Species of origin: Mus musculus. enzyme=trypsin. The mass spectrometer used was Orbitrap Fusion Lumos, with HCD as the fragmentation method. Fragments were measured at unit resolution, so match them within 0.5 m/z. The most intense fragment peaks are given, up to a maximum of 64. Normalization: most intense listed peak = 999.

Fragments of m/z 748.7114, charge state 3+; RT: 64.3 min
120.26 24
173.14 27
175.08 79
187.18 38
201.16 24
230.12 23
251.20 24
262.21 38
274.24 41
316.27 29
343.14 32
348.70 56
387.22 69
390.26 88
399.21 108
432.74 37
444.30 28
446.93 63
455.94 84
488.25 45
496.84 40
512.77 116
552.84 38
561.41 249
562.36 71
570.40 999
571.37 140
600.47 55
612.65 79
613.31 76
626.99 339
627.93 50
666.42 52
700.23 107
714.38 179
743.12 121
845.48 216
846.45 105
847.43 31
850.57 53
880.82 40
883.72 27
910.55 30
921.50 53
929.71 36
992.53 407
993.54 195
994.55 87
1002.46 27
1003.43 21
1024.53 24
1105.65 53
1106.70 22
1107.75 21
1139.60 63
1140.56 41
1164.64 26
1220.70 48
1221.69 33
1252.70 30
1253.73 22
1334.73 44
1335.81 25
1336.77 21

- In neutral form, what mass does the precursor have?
  The neutral mass is 2243.112 Da, from (m/z − 1.00728) × 3.

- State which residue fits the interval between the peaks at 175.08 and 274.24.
  For a gap of 99.16, the match is valine (V), with residue mass 99.07.

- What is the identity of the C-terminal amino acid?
  Arginine, symbol R.

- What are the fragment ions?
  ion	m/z
b10++	570.40
y8+	992.53
b11++	626.99
b10-H2O++	561.41
y7+	845.48
y8+ iso1	993.54
y6+	714.38
parent-H2O+++	743.12
b9++	512.77
b7++	399.21
y7+ iso1	846.45
b7-H2O++	390.26
b8++	455.94
y1+	175.08
y3+	387.22
b10+	1139.60
y5+	600.47
y9+	1105.65
y10+	1220.70
b4+	488.25
y11+	1334.73
y2+	274.24
b10+ iso1	1140.56
y8++	496.84
b3++	187.18
y10+ iso1	1221.69
b11+	1252.70
b8+	910.55
y11+ iso1	1335.81
b9+	1024.53
y9+ iso1	1106.70
b11+ iso1	1253.73

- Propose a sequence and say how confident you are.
  ESRDHATLNDIFMNNVIVR
Conf.: 0.99

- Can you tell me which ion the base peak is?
  For m/z 570.40, the assignment is b10++: the first 10 residues (ESRDHATLND), charge 2+.

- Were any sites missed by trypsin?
  1 missed, following R3.